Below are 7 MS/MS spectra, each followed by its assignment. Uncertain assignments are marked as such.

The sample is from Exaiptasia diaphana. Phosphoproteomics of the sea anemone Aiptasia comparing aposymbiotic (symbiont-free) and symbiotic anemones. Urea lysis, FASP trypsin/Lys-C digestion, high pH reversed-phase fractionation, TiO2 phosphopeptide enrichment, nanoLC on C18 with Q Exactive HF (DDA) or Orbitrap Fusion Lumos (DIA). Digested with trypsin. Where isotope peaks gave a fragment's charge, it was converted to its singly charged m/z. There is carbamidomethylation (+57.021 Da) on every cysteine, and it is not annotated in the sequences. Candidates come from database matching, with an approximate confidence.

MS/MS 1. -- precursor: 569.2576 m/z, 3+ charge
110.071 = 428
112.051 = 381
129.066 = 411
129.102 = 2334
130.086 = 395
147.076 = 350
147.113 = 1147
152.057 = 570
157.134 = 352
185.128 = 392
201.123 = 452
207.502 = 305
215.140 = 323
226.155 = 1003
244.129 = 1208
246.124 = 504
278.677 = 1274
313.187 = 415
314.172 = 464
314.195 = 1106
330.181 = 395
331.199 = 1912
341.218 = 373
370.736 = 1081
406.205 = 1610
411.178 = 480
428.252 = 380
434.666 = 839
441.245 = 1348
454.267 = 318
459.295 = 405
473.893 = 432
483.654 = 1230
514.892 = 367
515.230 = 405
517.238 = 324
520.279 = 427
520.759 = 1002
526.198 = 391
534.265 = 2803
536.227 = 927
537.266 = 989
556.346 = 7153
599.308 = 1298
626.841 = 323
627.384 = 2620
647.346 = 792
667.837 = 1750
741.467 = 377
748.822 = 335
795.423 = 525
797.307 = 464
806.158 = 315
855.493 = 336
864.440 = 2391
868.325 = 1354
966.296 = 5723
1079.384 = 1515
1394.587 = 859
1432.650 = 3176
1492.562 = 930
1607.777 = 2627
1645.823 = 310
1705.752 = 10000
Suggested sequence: SWHGS(ph)SEDIAPKPSK (fair); else SWHGSS(ph)EDIAPKPSK (speculative)
These differ only in where the modification sits.
Matched peaks for the leading candidate:
110.071 = 428 "immonium H"
112.051 = 381 "unassigned"
129.066 = 411 "unassigned"
129.102 = 2334 "y1-H2O"
130.086 = 395 "y1-NH3"
147.076 = 350 "unassigned"
147.113 = 1147 "y1"
152.057 = 570 "unassigned"
157.134 = 352 "int IA-CO"
185.128 = 392 "int IA"
201.123 = 452 "unassigned"
207.502 = 305 "unassigned"
215.140 = 323 "unassigned"
226.155 = 1003 "int PK"
244.129 = 1208 "unassigned"
246.124 = 504 "a2"
278.677 = 1274 "y5(2+)"
313.187 = 415 "y3-H2O"
314.172 = 464 "y3-NH3"
314.195 = 1106 "y6(2+)"
330.181 = 395 "unassigned"
331.199 = 1912 "y3"
341.218 = 373 "unassigned"
370.736 = 1081 "y7(2+)"
406.205 = 1610 "unassigned"
411.178 = 480 "b3"
428.252 = 380 "y8(2+)"
434.666 = 839 "b8-H3PO4(2+)"
441.245 = 1348 "unassigned"
454.267 = 318 "unassigned"
459.295 = 405 "y4"
473.893 = 432 "unassigned"
483.654 = 1230 "b8(2+)"
514.892 = 367 "unassigned"
515.230 = 405 "unassigned"
517.238 = 324 "unassigned"
520.279 = 427 "unassigned"
520.759 = 1002 "unassigned"
526.198 = 391 "unassigned"
534.265 = 2803 "unassigned"
536.227 = 927 "unassigned"
537.266 = 989 "unassigned"
556.346 = 7153 "y5"
599.308 = 1298 "y12-H3PO4(2+)"
626.841 = 323 "unassigned"
627.384 = 2620 "y6"
647.346 = 792 "unassigned"
667.837 = 1750 "y13-H3PO4(2+)"
741.467 = 377 "unassigned"
748.822 = 335 "unassigned"
795.423 = 525 "unassigned"
797.307 = 464 "unassigned"
806.158 = 315 "unassigned"
855.493 = 336 "y8"
864.440 = 2391 "unassigned"
868.325 = 1354 "b8-H3PO4"
966.296 = 5723 "b8"
1079.384 = 1515 "b9"
1394.587 = 859 "unassigned"
1432.650 = 3176 "y13"
1492.562 = 930 "unassigned"
1607.777 = 2627 "unassigned"
1645.823 = 310 "unassigned"
1705.752 = 10000 "parent"

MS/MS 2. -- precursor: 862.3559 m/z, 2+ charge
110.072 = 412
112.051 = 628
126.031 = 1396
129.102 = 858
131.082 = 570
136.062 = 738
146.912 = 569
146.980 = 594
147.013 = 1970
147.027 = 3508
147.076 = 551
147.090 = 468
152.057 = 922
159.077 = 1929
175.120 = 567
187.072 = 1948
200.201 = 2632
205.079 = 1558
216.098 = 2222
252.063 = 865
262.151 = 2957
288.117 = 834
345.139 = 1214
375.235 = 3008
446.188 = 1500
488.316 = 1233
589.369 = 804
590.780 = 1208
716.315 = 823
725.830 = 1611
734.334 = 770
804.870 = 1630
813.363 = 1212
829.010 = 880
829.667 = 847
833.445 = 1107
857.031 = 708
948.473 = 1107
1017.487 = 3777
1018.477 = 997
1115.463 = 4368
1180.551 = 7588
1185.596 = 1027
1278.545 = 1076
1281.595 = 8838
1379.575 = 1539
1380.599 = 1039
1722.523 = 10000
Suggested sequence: SAGETYS(ph)DDETILSR (firm)
Cleavages seen: 12 of 14
Matched peaks:
110.072 = 412 "unassigned"
112.051 = 628 "unassigned"
126.031 = 1396 "unassigned"
129.102 = 858 "unassigned"
131.082 = 570 "a2"
136.062 = 738 "unassigned"
146.912 = 569 "unassigned"
146.980 = 594 "unassigned"
147.013 = 1970 "unassigned"
147.027 = 3508 "unassigned"
147.076 = 551 "unassigned"
147.090 = 468 "unassigned"
152.057 = 922 "unassigned"
159.077 = 1929 "b2"
175.120 = 567 "y1"
187.072 = 1948 "int GE"
200.201 = 2632 "unassigned"
205.079 = 1558 "unassigned"
216.098 = 2222 "b3"
252.063 = 865 "unassigned"
262.151 = 2957 "y2"
288.117 = 834 "int GET"
345.139 = 1214 "b4"
375.235 = 3008 "y3"
446.188 = 1500 "b5"
488.316 = 1233 "y4"
589.369 = 804 "y5"
590.780 = 1208 "y10-H3PO4(2+)"
716.315 = 823 "unassigned"
725.830 = 1611 "unassigned"
734.334 = 770 "y13-H3PO4(2+)"
804.870 = 1630 "unassigned"
813.363 = 1212 "parent-H3PO4(2+)"
829.010 = 880 "unassigned"
829.667 = 847 "unassigned"
833.445 = 1107 "y7"
857.031 = 708 "unassigned"
948.473 = 1107 "y8"
1017.487 = 3777 "y9-H3PO4"
1018.477 = 997 "unassigned"
1115.463 = 4368 "y9"
1180.551 = 7588 "y10-H3PO4"
1185.596 = 1027 "unassigned"
1278.545 = 1076 "y10"
1281.595 = 8838 "y11-H3PO4"
1379.575 = 1539 "y11"
1380.599 = 1039 "unassigned"
1722.523 = 10000 "unassigned"

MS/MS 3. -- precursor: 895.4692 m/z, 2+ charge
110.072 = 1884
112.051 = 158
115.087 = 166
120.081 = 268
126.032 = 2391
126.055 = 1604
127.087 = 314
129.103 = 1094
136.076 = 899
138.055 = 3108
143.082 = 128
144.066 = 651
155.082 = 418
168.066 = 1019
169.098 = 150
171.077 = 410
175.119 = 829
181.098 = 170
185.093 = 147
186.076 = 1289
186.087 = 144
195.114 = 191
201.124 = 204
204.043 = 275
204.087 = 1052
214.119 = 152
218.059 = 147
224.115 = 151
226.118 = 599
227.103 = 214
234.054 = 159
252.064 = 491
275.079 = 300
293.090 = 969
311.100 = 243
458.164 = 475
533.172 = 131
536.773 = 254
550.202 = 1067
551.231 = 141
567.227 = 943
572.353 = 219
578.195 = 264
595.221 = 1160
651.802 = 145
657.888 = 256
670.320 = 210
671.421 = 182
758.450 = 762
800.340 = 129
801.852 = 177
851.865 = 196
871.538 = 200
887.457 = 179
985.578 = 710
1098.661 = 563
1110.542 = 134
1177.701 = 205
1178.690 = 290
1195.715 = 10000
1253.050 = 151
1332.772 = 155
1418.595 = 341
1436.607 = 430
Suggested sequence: NDNNHPLNLSVGQLVR (firm)
Cleavages seen: 9 of 15
Matched peaks:
110.072 = 1884 "immonium H"
112.051 = 158 "unassigned"
115.087 = 166 "unassigned"
120.081 = 268 "unassigned"
126.032 = 2391 "unassigned"
126.055 = 1604 "unassigned"
127.087 = 314 "unassigned"
129.103 = 1094 "unassigned"
136.076 = 899 "unassigned"
138.055 = 3108 "unassigned"
143.082 = 128 "unassigned"
144.066 = 651 "unassigned"
155.082 = 418 "unassigned"
168.066 = 1019 "unassigned"
169.098 = 150 "unassigned"
171.077 = 410 "unassigned"
175.119 = 829 "y1"
181.098 = 170 "unassigned"
185.093 = 147 "unassigned"
186.076 = 1289 "unassigned"
186.087 = 144 "int GQ"
195.114 = 191 "unassigned"
201.124 = 204 "int LS"
204.043 = 275 "unassigned"
204.087 = 1052 "unassigned"
214.119 = 152 "unassigned"
218.059 = 147 "unassigned"
224.115 = 151 "unassigned"
226.118 = 599 "unassigned"
227.103 = 214 "unassigned"
234.054 = 159 "unassigned"
252.064 = 491 "unassigned"
275.079 = 300 "unassigned"
293.090 = 969 "unassigned"
311.100 = 243 "unassigned"
458.164 = 475 "b4"
533.172 = 131 "unassigned"
536.773 = 254 "unassigned"
550.202 = 1067 "unassigned"
551.231 = 141 "unassigned"
567.227 = 943 "a5"
572.353 = 219 "y5"
578.195 = 264 "b5-NH3"
595.221 = 1160 "b5"
651.802 = 145 "unassigned"
657.888 = 256 "y12-H2O(2+)"
670.320 = 210 "unassigned"
671.421 = 182 "y6"
758.450 = 762 "y7"
800.340 = 129 "unassigned"
801.852 = 177 "unassigned"
851.865 = 196 "unassigned"
871.538 = 200 "y8"
887.457 = 179 "unassigned"
985.578 = 710 "y9"
1098.661 = 563 "y10"
1110.542 = 134 "unassigned"
1177.701 = 205 "y11-H2O"
1178.690 = 290 "y11-NH3"
1195.715 = 10000 "y11"
1253.050 = 151 "unassigned"
1332.772 = 155 "y12"
1418.595 = 341 "unassigned"
1436.607 = 430 "unassigned"

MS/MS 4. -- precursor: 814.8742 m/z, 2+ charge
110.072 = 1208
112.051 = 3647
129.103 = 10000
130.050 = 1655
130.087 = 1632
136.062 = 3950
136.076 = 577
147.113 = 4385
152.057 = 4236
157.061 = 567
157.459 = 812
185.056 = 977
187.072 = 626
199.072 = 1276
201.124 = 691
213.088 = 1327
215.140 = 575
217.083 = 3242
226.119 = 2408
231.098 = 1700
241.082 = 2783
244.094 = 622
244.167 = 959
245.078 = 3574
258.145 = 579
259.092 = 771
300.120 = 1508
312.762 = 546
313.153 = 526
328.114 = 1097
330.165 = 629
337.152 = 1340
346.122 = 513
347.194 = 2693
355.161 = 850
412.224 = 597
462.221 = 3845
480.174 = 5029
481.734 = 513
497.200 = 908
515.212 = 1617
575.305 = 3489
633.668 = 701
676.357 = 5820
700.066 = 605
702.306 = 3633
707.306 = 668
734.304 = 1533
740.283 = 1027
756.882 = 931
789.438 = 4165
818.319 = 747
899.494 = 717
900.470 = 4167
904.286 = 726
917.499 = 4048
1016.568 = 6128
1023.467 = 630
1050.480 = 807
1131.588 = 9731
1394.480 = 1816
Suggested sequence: SS(ph)DKDVQLTIDAEK (fair); else S(ph)SDKDVQLTIDAEK (speculative)
These differ only in where the modification sits.
Matched peaks for the leading candidate:
110.072 = 1208 "unassigned"
112.051 = 3647 "unassigned"
129.103 = 10000 "y1-H2O"
130.050 = 1655 "unassigned"
130.087 = 1632 "y1-NH3"
136.062 = 3950 "unassigned"
136.076 = 577 "unassigned"
147.113 = 4385 "y1"
152.057 = 4236 "unassigned"
157.061 = 567 "b2-H3PO4"
157.459 = 812 "unassigned"
185.056 = 977 "unassigned"
187.072 = 626 "int DA"
199.072 = 1276 "unassigned"
201.124 = 691 "unassigned"
213.088 = 1327 "unassigned"
215.140 = 575 "int LT"
217.083 = 3242 "unassigned"
226.119 = 2408 "unassigned"
231.098 = 1700 "unassigned"
241.082 = 2783 "unassigned"
244.094 = 622 "unassigned"
244.167 = 959 "unassigned"
245.078 = 3574 "unassigned"
258.145 = 579 "y2-H2O"
259.092 = 771 "unassigned"
300.120 = 1508 "unassigned"
312.762 = 546 "unassigned"
313.153 = 526 "unassigned"
328.114 = 1097 "unassigned"
330.165 = 629 "y3-NH3"
337.152 = 1340 "unassigned"
346.122 = 513 "unassigned"
347.194 = 2693 "y3"
355.161 = 850 "unassigned"
412.224 = 597 "unassigned"
462.221 = 3845 "y4"
480.174 = 5029 "unassigned"
481.734 = 513 "unassigned"
497.200 = 908 "unassigned"
515.212 = 1617 "b5-H3PO4"
575.305 = 3489 "y5"
633.668 = 701 "unassigned"
676.357 = 5820 "y6"
700.066 = 605 "unassigned"
702.306 = 3633 "unassigned"
707.306 = 668 "unassigned"
734.304 = 1533 "unassigned"
740.283 = 1027 "unassigned"
756.882 = 931 "unassigned"
789.438 = 4165 "y7"
818.319 = 747 "unassigned"
899.494 = 717 "y8-H2O"
900.470 = 4167 "y8-NH3"
904.286 = 726 "unassigned"
917.499 = 4048 "y8"
1016.568 = 6128 "y9"
1023.467 = 630 "unassigned"
1050.480 = 807 "unassigned"
1131.588 = 9731 "y10"
1394.480 = 1816 "unassigned"

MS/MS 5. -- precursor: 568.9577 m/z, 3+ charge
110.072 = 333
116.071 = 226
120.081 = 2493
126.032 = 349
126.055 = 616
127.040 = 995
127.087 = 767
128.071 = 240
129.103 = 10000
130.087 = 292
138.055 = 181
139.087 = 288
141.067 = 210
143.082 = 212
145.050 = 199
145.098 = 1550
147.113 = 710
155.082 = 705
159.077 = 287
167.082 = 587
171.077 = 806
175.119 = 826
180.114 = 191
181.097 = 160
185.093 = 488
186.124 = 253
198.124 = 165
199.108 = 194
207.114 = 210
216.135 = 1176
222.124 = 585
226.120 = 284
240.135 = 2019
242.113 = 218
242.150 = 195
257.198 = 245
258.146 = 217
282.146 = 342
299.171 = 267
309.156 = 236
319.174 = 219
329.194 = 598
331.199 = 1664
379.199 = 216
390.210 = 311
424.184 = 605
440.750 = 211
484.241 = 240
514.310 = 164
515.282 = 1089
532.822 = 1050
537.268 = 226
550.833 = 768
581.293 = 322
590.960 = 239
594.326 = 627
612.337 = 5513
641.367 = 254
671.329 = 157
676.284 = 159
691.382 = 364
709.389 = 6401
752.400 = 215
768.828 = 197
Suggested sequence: EKSDLS(ph)KKPPPSPSK (tentative); else EKS(ph)DLSKKPPPSPSK (speculative)
These differ only in where the modification sits.
Matched peaks for the leading candidate:
110.072 = 333 "unassigned"
116.071 = 226 "unassigned"
120.081 = 2493 "unassigned"
126.032 = 349 "unassigned"
126.055 = 616 "unassigned"
127.040 = 995 "unassigned"
127.087 = 767 "unassigned"
128.071 = 240 "unassigned"
129.103 = 10000 "y1-H2O"
130.087 = 292 "y1-NH3"
138.055 = 181 "unassigned"
139.087 = 288 "unassigned"
141.067 = 210 "unassigned"
143.082 = 212 "unassigned"
145.050 = 199 "unassigned"
145.098 = 1550 "unassigned"
147.113 = 710 "y1"
155.082 = 705 "unassigned"
159.077 = 287 "unassigned"
167.082 = 587 "unassigned"
171.077 = 806 "unassigned"
175.119 = 826 "unassigned"
180.114 = 191 "unassigned"
181.097 = 160 "unassigned"
185.093 = 488 "unassigned"
186.124 = 253 "unassigned"
198.124 = 165 "unassigned"
199.108 = 194 "unassigned"
207.114 = 210 "unassigned"
216.135 = 1176 "y2-H2O"
222.124 = 585 "unassigned"
226.120 = 284 "unassigned"
240.135 = 2019 "b2-H2O"
242.113 = 218 "unassigned"
242.150 = 195 "unassigned"
257.198 = 245 "unassigned"
258.146 = 217 "b2"
282.146 = 342 "int PPS"
299.171 = 267 "unassigned"
309.156 = 236 "unassigned"
319.174 = 219 "unassigned"
329.194 = 598 "unassigned"
331.199 = 1664 "y3"
379.199 = 216 "int PPPS"
390.210 = 311 "unassigned"
424.184 = 605 "unassigned"
440.750 = 211 "unassigned"
484.241 = 240 "unassigned"
514.310 = 164 "unassigned"
515.282 = 1089 "y5"
532.822 = 1050 "unassigned"
537.268 = 226 "unassigned"
550.833 = 768 "unassigned"
581.293 = 322 "unassigned"
590.960 = 239 "unassigned"
594.326 = 627 "y6-H2O"
612.337 = 5513 "y6"
641.367 = 254 "unassigned"
671.329 = 157 "unassigned"
676.284 = 159 "unassigned"
691.382 = 364 "y7-H2O"
709.389 = 6401 "y7"
752.400 = 215 "unassigned"
768.828 = 197 "unassigned"

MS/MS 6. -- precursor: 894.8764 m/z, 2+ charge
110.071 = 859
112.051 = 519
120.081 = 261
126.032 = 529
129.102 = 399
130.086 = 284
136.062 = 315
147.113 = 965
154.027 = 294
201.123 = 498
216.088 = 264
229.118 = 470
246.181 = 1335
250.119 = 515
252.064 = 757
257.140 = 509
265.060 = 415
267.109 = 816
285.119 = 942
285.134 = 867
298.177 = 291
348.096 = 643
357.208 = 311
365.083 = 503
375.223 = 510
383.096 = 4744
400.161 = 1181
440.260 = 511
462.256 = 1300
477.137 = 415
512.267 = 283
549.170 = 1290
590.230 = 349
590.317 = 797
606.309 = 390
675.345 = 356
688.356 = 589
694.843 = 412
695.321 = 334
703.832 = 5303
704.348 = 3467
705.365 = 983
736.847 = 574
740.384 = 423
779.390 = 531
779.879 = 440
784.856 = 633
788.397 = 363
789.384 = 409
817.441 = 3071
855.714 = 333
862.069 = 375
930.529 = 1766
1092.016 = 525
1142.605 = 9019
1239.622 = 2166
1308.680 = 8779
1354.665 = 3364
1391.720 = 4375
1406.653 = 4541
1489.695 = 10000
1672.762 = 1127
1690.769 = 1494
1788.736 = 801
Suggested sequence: NS(ph)TPS(ph)PDLLNQSEVK (good)
Cleavages seen: 9 of 14
Matched peaks:
110.071 = 859 "unassigned"
112.051 = 519 "unassigned"
120.081 = 261 "unassigned"
126.032 = 529 "unassigned"
129.102 = 399 "y1-H2O"
130.086 = 284 "y1-NH3"
136.062 = 315 "unassigned"
147.113 = 965 "y1"
154.027 = 294 "unassigned"
201.123 = 498 "int DL-CO"
216.088 = 264 "unassigned"
229.118 = 470 "int DL"
246.181 = 1335 "y2"
250.119 = 515 "unassigned"
252.064 = 757 "unassigned"
257.140 = 509 "unassigned"
265.060 = 415 "int PS(ph)"
267.109 = 816 "unassigned"
285.119 = 942 "b3-H3PO4"
285.134 = 867 "unassigned"
298.177 = 291 "unassigned"
348.096 = 643 "unassigned"
357.208 = 311 "unassigned"
365.083 = 503 "b3-H2O"
375.223 = 510 "y3"
383.096 = 4744 "b3"
400.161 = 1181 "unassigned"
440.260 = 511 "unassigned"
462.256 = 1300 "y4"
477.137 = 415 "int PS(ph)PD"
512.267 = 283 "unassigned"
549.170 = 1290 "b5-H3PO4"
590.230 = 349 "unassigned"
590.317 = 797 "y5"
606.309 = 390 "unassigned"
675.345 = 356 "unassigned"
688.356 = 589 "unassigned"
694.843 = 412 "unassigned"
695.321 = 334 "y12-NH3(2+)"
703.832 = 5303 "y12(2+)"
704.348 = 3467 "unassigned"
705.365 = 983 "y13-H3PO4(2+)"
736.847 = 574 "unassigned"
740.384 = 423 "unassigned"
779.390 = 531 "unassigned"
779.879 = 440 "unassigned"
784.856 = 633 "unassigned"
788.397 = 363 "unassigned"
789.384 = 409 "unassigned"
817.441 = 3071 "y7"
855.714 = 333 "unassigned"
862.069 = 375 "unassigned"
930.529 = 1766 "y8"
1092.016 = 525 "unassigned"
1142.605 = 9019 "y10"
1239.622 = 2166 "unassigned"
1308.680 = 8779 "y12-H3PO4"
1354.665 = 3364 "unassigned"
1391.720 = 4375 "unassigned"
1406.653 = 4541 "y12"
1489.695 = 10000 "y13-H2O"
1672.762 = 1127 "unassigned"
1690.769 = 1494 "unassigned"
1788.736 = 801 "parent"

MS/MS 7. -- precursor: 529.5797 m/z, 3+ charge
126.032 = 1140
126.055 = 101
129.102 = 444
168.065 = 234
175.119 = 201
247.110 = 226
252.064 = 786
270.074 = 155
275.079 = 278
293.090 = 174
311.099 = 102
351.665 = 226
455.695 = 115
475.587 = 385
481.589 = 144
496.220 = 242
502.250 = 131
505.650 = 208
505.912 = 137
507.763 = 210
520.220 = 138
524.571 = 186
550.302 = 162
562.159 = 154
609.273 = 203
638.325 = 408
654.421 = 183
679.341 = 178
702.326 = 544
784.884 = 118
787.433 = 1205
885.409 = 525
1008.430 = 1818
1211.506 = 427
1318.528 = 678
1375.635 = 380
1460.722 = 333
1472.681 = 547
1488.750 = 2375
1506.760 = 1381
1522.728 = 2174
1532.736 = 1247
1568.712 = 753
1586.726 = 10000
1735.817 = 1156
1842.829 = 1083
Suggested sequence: GGPPPRRS(ph)PM(ox)GPER (good)
Cleavages seen: 4 of 13
Matched peaks:
126.032 = 1140 "unassigned"
126.055 = 101 "unassigned"
129.102 = 444 "unassigned"
168.065 = 234 "unassigned"
175.119 = 201 "y1"
247.110 = 226 "unassigned"
252.064 = 786 "unassigned"
270.074 = 155 "unassigned"
275.079 = 278 "unassigned"
293.090 = 174 "unassigned"
311.099 = 102 "unassigned"
351.665 = 226 "y6(2+)"
455.695 = 115 "unassigned"
475.587 = 385 "unassigned"
481.589 = 144 "unassigned"
496.220 = 242 "unassigned"
502.250 = 131 "unassigned"
505.650 = 208 "unassigned"
505.912 = 137 "unassigned"
507.763 = 210 "unassigned"
520.220 = 138 "unassigned"
524.571 = 186 "unassigned"
550.302 = 162 "unassigned"
562.159 = 154 "unassigned"
609.273 = 203 "unassigned"
638.325 = 408 "y6-CH4SO"
654.421 = 183 "unassigned"
679.341 = 178 "unassigned"
702.326 = 544 "y6"
784.884 = 118 "unassigned"
787.433 = 1205 "b8-H3PO4"
885.409 = 525 "b8"
1008.430 = 1818 "unassigned"
1211.506 = 427 "unassigned"
1318.528 = 678 "unassigned"
1375.635 = 380 "y11"
1460.722 = 333 "unassigned"
1472.681 = 547 "y12"
1488.750 = 2375 "unassigned"
1506.760 = 1381 "unassigned"
1522.728 = 2174 "unassigned"
1532.736 = 1247 "unassigned"
1568.712 = 753 "unassigned"
1586.726 = 10000 "parent"
1735.817 = 1156 "unassigned"
1842.829 = 1083 "unassigned"